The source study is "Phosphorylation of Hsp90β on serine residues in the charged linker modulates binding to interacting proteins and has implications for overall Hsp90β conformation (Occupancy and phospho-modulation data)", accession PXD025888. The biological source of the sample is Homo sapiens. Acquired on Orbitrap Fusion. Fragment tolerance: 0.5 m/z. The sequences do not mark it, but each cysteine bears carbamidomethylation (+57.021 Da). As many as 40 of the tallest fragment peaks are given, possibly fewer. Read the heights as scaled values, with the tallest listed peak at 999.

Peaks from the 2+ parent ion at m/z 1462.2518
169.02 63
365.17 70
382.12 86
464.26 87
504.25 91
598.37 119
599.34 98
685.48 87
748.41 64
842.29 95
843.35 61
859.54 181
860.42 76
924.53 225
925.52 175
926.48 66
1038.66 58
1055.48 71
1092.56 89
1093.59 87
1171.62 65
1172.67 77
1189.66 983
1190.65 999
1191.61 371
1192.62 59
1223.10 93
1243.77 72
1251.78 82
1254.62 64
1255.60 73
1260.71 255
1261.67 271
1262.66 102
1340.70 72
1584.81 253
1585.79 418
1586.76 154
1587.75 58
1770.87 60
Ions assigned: none
Hits: unassigned
Precursor neutral mass: 2922.489 Da